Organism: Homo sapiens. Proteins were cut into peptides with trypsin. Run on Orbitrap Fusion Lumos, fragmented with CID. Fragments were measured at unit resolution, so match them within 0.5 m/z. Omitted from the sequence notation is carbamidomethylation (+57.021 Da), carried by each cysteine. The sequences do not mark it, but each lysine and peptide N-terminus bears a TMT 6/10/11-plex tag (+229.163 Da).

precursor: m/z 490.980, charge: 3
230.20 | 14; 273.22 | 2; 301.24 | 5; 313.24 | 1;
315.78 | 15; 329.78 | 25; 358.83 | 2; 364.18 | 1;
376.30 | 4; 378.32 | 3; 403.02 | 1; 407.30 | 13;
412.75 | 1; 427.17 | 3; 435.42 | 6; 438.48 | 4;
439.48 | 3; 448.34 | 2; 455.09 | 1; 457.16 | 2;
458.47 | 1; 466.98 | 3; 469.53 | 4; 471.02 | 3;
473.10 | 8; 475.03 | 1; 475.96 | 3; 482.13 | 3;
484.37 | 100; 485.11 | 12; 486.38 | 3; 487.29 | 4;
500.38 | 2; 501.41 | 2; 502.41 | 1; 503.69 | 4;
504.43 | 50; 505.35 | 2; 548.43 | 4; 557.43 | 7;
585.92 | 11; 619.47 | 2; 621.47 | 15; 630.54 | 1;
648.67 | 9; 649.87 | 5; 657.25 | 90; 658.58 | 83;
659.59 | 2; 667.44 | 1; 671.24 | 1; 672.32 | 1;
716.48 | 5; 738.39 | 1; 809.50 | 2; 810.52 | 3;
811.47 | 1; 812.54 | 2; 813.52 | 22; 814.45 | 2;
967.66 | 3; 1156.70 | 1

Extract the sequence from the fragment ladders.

The neutral mass is 1469.918 Da for the 3+ precursor at m/z 490.980.

y ions read from the C-terminal end; the starting point is water plus a proton (19.018):
y1 376.30: +357.28 = K(+229.16)
y2 504.43: +128.13 = Q
y3 619.47: +115.04 = D
y4 716.48: +97.01 = P
y5 813.52: +97.04 = P
Whole peptide (MH+) minus the last y ion: 657.41 = a gap that fits A + K(+229.16), after taking off the terminal +229.16 (order open)

b series, N-terminal residue first, counted from a proton (1.007):
b1 301.24: +300.23 = A with the terminal +229.16
b2 658.58: +357.34 = K(+229.16)
b? 967.66: +309.08 = an unread stretch
Interval from the last b ion to the full peptide (MH+ less H2O): 485.25 = a gap that fits K(+229.16) + Q (order open)

So the match is AKPPDQK, and its mass works out to 1469.917 Da.

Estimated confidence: 99%
What each peak is:
ion	m/z
y1	376.30
y2	504.43
y3	619.47
y4	716.48
y5	813.52
y5^2+	407.30
y6^2+	585.92
b1	301.24
b2	658.58
b2^2+	329.78
b3^2+	378.32
b5	967.66
b5^2+	484.37
b6^2+	548.43
y2-18	486.38
y2-17	487.29
a1	273.22
prec-18^3+	485.11
y2 M+1	505.35
b2 M+1	659.59
y5 M+1	814.45